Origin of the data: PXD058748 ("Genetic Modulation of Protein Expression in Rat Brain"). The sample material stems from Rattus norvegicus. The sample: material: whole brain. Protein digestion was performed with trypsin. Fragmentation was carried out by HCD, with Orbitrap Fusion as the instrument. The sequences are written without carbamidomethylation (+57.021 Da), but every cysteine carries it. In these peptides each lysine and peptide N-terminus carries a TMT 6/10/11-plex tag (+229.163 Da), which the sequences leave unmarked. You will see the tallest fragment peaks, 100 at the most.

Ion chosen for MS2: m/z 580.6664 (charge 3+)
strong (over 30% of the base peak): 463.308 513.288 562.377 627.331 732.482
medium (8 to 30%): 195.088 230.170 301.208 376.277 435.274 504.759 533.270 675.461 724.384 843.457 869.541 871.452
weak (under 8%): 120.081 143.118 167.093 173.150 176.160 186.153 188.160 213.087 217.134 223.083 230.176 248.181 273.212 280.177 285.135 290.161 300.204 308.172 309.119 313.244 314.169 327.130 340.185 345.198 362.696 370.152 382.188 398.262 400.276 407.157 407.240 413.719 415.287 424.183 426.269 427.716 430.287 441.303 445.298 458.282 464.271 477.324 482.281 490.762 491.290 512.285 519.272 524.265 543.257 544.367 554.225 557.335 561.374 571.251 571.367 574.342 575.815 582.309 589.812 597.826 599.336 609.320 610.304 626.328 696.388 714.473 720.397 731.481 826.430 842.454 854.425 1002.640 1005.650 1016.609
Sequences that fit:
  APDNPFHGIVSK (99%)
Mods: only the fixed ones; Monoisotopic mass: 1738.9772 Da; Precursor error: +0.1 ppm; Backbone bonds with an ion: 11 of 11; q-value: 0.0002; Neutral mass: 1738.977 Da
Peak annotations: {"imm F": 120.081, "internal HG-CO": 167.093, "internal HG": 195.088, "internal PD": 213.087, "cleaved tag": 230.170, "a1": 273.212, "internal FH": 285.135, "b1": 301.208, "internal HGI": 308.172, "internal PDN": 327.130, "y1": 376.277, "internal PFH": 382.188, "b2": 398.262, "internal HGIV": 407.240, "internal PDNP": 424.183, "y6-H2O(2+)": 426.269, "y6(2+)": 435.274, "y2-H2O": 445.298, "y2": 463.308, "b7(2+)": 504.759, "b3": 513.288, "b8-H2O(2+)": 524.265, "b8(2+)": 533.270, "y3-H2O": 544.367, "y8(2+)": 557.335, "y3": 562.377, "internal PDNPF": 571.251, "b9(2+)": 589.812, "a4": 599.336, "b4-H2O": 609.320, "b4-NH3": 610.304, "b4": 627.331, "y4": 675.461, "a5": 696.388, "y5-H2O": 714.473, "y11(2+)": 720.397, "b5": 724.384, "y5": 732.482, "a6": 843.457, "b6-NH3": 854.425, "y6": 869.541, "b6": 871.452, "y7": 1016.609}